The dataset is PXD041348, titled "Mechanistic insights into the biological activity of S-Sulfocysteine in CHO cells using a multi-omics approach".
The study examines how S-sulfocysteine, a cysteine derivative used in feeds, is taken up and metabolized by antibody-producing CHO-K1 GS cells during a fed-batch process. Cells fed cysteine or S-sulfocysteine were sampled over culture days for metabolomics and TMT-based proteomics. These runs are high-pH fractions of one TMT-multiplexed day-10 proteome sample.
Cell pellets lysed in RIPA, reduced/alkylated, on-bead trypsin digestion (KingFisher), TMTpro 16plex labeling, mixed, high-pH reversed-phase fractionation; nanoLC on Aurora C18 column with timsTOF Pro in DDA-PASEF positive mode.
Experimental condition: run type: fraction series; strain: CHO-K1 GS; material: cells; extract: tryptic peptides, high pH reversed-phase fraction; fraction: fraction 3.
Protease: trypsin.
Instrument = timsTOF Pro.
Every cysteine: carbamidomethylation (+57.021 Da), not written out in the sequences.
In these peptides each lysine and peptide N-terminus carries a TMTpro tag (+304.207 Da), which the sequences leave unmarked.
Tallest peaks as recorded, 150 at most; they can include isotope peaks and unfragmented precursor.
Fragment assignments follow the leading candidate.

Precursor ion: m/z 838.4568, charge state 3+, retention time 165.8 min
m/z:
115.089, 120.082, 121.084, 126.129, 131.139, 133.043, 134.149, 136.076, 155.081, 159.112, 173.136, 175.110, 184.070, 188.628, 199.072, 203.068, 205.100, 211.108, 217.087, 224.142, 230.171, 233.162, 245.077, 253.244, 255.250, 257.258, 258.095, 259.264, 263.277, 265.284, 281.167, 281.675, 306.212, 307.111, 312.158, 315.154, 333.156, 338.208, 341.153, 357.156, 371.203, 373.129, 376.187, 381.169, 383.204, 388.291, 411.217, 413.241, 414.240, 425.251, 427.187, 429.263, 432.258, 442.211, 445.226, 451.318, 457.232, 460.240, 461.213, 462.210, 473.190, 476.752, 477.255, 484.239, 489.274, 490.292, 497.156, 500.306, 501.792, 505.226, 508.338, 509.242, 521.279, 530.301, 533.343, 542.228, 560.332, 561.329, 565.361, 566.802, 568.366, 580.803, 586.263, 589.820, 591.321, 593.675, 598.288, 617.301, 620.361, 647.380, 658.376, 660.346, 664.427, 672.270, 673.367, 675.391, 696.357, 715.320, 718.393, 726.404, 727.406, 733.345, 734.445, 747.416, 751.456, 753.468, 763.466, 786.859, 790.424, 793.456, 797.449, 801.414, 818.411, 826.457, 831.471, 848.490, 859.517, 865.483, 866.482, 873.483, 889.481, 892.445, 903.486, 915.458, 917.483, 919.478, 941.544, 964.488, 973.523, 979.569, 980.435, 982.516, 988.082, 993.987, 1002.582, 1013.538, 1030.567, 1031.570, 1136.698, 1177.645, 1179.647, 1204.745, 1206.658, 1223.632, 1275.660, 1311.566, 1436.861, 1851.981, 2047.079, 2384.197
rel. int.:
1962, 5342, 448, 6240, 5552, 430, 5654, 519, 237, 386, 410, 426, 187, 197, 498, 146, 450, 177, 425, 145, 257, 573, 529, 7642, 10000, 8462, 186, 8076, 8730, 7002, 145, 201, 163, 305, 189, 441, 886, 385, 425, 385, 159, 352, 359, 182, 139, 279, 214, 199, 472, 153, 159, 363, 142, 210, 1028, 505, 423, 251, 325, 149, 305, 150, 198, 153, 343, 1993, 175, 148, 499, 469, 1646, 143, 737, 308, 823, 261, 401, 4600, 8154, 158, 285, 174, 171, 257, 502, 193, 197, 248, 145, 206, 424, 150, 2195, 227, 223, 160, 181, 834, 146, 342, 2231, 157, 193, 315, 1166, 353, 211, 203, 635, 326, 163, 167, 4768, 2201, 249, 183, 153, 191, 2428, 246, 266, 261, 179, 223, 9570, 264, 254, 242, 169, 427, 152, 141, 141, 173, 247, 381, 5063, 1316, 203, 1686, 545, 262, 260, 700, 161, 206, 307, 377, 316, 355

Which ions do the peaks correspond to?
451.318 -> y1, 508.338 -> y2, 565.361 -> y3, 664.427 -> y4, 751.456 -> y5, 866.482 -> y6, 979.569 -> y7, 1223.632 -> y9, 490.292 -> b2, 561.329 -> b3, 658.376 -> b4, 818.411 -> b5, 917.483 -> b6, 1030.567 -> b7, 660.346 -> y10-NH3++, 790.424 -> y12-NH3++, 919.478 -> y14-H2O++, 1013.538 -> b7-NH3, 889.481 -> a6, 357.156 -> internal-PCV, 376.187 -> internal-FID, 505.226 -> internal-FIDE, 120.082 -> imm(F), 133.043 -> imm(C(cam)), 126.129 -> tag reporter, 131.139 -> tag reporter, 134.149 -> tag reporter, 121.084 -> imm(F) 13C, 1031.570 -> b7 13C

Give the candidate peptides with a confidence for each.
{"ANAPCVIFIDELDSVGGK": "99%"}

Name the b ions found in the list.
b2, b3, b4, b5, b6 and b7.

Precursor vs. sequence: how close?
Error in ppm: -0.3 (calculated m/z 838.4570).

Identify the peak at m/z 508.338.
m/z 508.338, ion y2, the last 2 residues (GK), charge 1+.

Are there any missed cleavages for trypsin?
None.